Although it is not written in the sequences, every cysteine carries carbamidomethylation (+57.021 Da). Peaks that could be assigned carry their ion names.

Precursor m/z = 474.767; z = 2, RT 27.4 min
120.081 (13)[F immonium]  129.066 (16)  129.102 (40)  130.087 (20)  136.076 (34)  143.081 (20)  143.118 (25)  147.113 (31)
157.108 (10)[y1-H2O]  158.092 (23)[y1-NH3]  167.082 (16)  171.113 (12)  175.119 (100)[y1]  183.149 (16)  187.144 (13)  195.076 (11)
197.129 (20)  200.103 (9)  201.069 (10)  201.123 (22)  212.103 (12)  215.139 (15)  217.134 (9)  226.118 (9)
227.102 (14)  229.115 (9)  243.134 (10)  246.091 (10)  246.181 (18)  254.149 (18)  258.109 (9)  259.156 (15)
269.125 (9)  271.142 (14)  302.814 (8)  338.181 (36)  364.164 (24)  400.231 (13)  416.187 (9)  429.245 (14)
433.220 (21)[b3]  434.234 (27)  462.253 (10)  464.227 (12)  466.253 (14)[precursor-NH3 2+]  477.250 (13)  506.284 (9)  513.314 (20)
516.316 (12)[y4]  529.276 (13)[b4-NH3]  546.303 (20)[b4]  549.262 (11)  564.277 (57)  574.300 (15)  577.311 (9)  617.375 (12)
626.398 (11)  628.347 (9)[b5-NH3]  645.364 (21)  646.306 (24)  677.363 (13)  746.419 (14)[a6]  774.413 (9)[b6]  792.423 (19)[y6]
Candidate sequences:
#1 RFELVER (high, 98%)
Elemental formula: C42H69N13O12
Monoisotopic mass: 947.5189 Da
Share of listed intensity explained: 24%
Cleavages seen: 4 of 6
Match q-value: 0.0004
Source protein: 7,8-dihydroneopterin aldolase (folB, B4EW51)
Organism: Proteus mirabilis
Observed mass: 947.519 Da

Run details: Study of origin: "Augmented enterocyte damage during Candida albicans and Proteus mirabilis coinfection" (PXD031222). Organisms in this study: Candida albicans and Proteus mirabilis HI4320. Recorded for this sample: strain: HI4320; medium: KBM cell culture medium; treatment: none (unconditioned medium); time: 5 h. The digesting enzyme was trypsin. Run on Q Exactive HF.